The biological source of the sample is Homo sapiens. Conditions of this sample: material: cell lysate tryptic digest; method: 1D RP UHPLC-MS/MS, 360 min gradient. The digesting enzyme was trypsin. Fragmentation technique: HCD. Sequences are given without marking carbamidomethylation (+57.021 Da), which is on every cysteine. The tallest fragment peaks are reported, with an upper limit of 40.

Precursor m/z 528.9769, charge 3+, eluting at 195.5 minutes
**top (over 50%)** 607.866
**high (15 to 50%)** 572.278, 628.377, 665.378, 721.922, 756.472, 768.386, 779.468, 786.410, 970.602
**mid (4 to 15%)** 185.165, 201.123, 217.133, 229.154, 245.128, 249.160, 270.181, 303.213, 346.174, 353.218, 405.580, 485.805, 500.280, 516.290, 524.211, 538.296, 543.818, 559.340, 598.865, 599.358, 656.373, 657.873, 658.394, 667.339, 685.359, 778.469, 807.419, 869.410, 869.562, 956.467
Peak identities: y2 303.21 | y5 628.38 | y6 756.47 | y7 869.56 | y8 970.60 | y8^2 485.81 | y9^2 559.34 | y10^2 607.87 | y10^3 405.58 | y11^2 665.38 | y12^2 721.92 | y10-18^2 598.87 | y10-17^2 599.36 | y11-18^2 656.37 | internal PF-28 217.13 | internal PF 245.13 | internal PFT 346.17
Candidate peptides: {"[+43.0058]-VLDPFTIKPLDRK": 0.99}
PTMs: carbamylation on the N-terminus; Molecular formula: C73H121N19O20; Mass error: +3.4 ppm; Matched intensity: 55%; Backbone bonds with an ion: 9 of 12